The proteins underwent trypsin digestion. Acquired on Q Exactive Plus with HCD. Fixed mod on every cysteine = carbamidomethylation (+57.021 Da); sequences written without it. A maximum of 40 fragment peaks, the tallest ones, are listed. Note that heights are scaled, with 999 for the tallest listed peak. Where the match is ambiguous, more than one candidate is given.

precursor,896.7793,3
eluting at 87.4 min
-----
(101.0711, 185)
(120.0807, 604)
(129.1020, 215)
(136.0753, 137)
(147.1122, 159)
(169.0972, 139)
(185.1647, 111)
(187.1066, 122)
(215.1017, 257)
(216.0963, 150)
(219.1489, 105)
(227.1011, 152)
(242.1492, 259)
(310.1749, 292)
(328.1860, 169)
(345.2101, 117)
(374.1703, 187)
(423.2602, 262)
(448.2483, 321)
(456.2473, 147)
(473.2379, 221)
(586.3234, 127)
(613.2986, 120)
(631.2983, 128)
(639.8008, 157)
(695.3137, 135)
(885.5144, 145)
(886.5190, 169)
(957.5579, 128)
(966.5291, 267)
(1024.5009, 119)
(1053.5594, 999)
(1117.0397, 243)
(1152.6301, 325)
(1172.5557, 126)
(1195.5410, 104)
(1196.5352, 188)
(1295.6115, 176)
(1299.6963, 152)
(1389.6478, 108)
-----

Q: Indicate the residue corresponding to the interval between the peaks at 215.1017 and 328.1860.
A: Gap of 113.0843 observed, consistent with residue mass 113.0841 for leucine or isoleucine (L/I).

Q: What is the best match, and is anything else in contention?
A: {"VDLQNADFDKDQFVSAPEFVIYK": "99%"}

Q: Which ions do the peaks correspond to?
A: 101.0711 imm. Q; 120.0807 imm. F; 129.1020 y1-H2O; 136.0753 imm. Y; 147.1122 y1; 169.0972 AP internal; 187.1066 a2; 215.1017 b2; 227.1011 PE internal; 242.1492 LQ internal; 310.1749 y2; 328.1860 b3; 374.1703 PEF internal; 423.2602 y3; 448.2483 y7++; 456.2473 b4; 473.2379 PEFV internal; 586.3234 PEFVI internal; 695.3137 b12++; 966.5291 y8; 1024.5009 y17++; 1053.5594 y9; 1117.0397 y19++; 1152.6301 y10; 1172.5557 y20-NH3++; 1299.6963 y11

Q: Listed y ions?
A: y1, y2, y3, y7, y8, y9, y10, y11, y17 and y19.

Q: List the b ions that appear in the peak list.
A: b2, b3, b4 and b12.